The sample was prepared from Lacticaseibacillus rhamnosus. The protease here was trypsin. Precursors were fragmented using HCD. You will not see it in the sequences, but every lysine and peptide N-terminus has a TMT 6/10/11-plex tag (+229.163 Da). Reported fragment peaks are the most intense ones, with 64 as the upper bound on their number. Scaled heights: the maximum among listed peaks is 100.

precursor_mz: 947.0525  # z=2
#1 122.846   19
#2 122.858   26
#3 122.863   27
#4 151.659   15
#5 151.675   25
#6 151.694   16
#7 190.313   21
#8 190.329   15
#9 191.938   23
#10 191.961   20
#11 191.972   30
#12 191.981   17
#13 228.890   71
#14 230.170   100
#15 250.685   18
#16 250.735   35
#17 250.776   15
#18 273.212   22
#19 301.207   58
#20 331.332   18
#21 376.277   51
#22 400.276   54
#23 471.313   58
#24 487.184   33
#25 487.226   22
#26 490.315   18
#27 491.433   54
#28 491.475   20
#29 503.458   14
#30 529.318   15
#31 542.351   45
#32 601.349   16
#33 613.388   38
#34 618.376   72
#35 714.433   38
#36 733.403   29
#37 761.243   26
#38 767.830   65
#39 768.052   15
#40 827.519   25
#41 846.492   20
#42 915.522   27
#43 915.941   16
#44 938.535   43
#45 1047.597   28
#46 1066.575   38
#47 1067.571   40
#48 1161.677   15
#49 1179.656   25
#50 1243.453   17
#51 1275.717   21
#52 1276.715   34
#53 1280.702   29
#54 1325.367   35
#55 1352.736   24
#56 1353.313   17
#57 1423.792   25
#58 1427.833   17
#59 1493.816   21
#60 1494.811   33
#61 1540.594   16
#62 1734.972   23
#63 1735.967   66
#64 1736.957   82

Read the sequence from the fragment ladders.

The 2+ precursor at m/z 947.0525 corresponds to a neutral mass of 1892.090 Da.

With water plus a proton (19.018) as the starting point, the y ladder from the C-terminus reads:
y1 376.277: +357.259 = K(+229.16)
y2 490.315: +114.038 = N
y3 618.376: +128.061 = Q
y4 733.403: +115.027 = D
y5 846.492: +113.089 = L/I
y7 1066.575: +220.083 = a gap that could be G + Y
y8 1179.656: +113.081 = L/I
y9 1280.702: +101.046 = T
y? 1493.816: +213.114 = a gap that could be G + R, or N + V
From the last y ion to the whole peptide (MH+): 399.28 = a gap that could be A + V, or G + L/I, after taking off the terminal +229.16

b ions, from the N-terminus, starting at a proton (1.007):
b1 301.207: +300.200 = A with the terminal +229.16
b2 400.276: +99.069 = V
b3 471.313: +71.037 = A
b4 542.351: +71.038 = A
b5 613.388: +71.037 = A
b6 714.433: +101.045 = T
b7 827.519: +113.086 = L/I
b9 1047.597: +220.078 = a gap that could be G + Y
b11 1275.717: +228.120 = a gap that could be D + L/I, or E + V
The last b ion falls 599.37 short of MH+ minus water, which corresponds to a stretch of undetermined residues

These steps get as far as AVAAATL[gap 220.078]LDQNK, leaving the gaps open. Read L as L or I.

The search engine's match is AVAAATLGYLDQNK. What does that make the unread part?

GY weighs 220.085, for the gap of 220.078.
Its calculated mass is 1892.077 Da, and the precursor gives 1892.090.

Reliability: 0.99
Peaks accounted for: 376.277 [y1+], 490.315 [y2+], 618.376 [y3+], 733.403 [y4+], 846.492 [y5+], 1066.575 [y7+], 1179.656 [y8+], 1280.702 [y9+], 1493.816 [y12+], 301.207 [b1+], 400.276 [b2+], 471.313 [b3+], 542.351 [b4+], 613.388 [b5+], 714.433 [b6+], 827.519 [b7+], 1047.597 [b9+], 1275.717 [b11+], 601.349 [y3-NH3+], 273.212 [a1+], 938.535 [parent-NH3++], 230.170 [tag ion], 1067.571 [y7+ 13C], 1494.811 [y12+ 13C]